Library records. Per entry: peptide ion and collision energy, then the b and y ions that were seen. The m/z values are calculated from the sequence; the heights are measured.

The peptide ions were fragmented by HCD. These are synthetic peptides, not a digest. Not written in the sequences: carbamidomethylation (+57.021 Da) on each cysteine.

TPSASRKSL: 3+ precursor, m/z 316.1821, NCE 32
132.10 81 y1
199.11 15 b2
219.13 52 y2
295.68 34 y5(2+)
331.20 100 y6(2+)
347.23 54 y3
374.72 146 y7(2+)
423.25 43 y8(2+)
503.33 41 y4
590.36 367 y5
600.31 41 b6
661.40 339 y6
748.43 999 y7

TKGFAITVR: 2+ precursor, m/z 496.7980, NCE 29
175.12 27 y1
230.15 178 b2
287.17 22 b3
375.24 34 y3
434.24 17 b4
446.27 160 y8(2+)
488.32 50 y4
505.28 3 b5
559.36 132 y5
618.36 10 b6
706.42 106 y6
719.41 4 b7
763.45 999 y7
891.54 9 y8

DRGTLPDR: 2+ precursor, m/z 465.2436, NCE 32
175.12 928 y1
272.14 60 b2
387.20 131 y3
407.73 999 y7(2+)
500.28 42 y4
543.29 260 b5
640.34 168 b6
658.35 376 y6
755.37 485 b7

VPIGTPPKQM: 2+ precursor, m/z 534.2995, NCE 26
150.06 121 y1
197.13 294 b2
278.12 131 y2
310.21 105 b3
367.23 75 b4
406.21 16 y3
436.24 18 y8(2+)
459.77 85 b9(2+)
468.28 234 b5
484.77 999 y9(2+)
503.26 51 y4
600.32 701 y5
701.37 80 y6
758.39 390 y7
790.48 213 b8
871.47 297 y8
968.52 60 y9

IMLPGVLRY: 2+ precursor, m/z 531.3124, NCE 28
182.08 20 y1
245.13 576 b2
338.18 6 y2
352.71 292 y6(2+)
358.22 98 b3
409.25 196 y7(2+)
440.78 2 b8(2+)
451.27 16 y3
455.27 2 b4
550.33 10 y4
607.36 56 y5
611.36 3 b6
704.41 999 y6
817.49 261 y7
948.53 57 y8

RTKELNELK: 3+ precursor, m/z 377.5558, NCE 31
147.11 988 y1
258.15 999 b4(2+)
258.16 999 b2
260.20 719 y2
314.69 259 b5(2+)
386.25 818 b3
389.24 215 y3
436.24 299 b7(2+)
503.28 537 y4
515.29 626 b4
616.37 282 y5
628.38 244 b5
742.42 66 b6
871.46 327 b7

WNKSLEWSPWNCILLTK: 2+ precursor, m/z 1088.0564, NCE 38
147.11 444 y1
248.16 999 y2
301.13 629 b2
361.24 519 y3
429.22 274 b3
474.33 665 y4
516.25 739 b8(2+)
516.26 739 b4
587.41 106 y5
629.34 85 b5
747.44 295 y6
758.38 363 b6
861.49 138 y7
944.46 107 b7
1031.49 143 b8
1144.62 703 y9
1231.65 231 y10

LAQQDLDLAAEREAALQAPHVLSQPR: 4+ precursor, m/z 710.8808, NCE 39
175.12 846 y1
185.13 478 b2
244.13 55 y4(2+)
272.17 471 y2
313.19 240 b3
418.74 468 y7(2+)
467.27 539 y8(2+)
487.26 376 y4
600.35 853 y5
648.69 77 y18(3+)
686.38 127 y19(3+)
694.39 116 y13(2+)
699.41 836 y6
800.76 92 y22(3+)
836.47 412 y7
901.49 92 y16(2+)
933.53 999 y8
937.01 163 y17(2+)
972.52 227 y18(2+)
1004.56 439 y9
1029.07 192 y19(2+)
1086.58 171 y20(2+)
1200.64 141 y22(2+)
1324.69 161 b12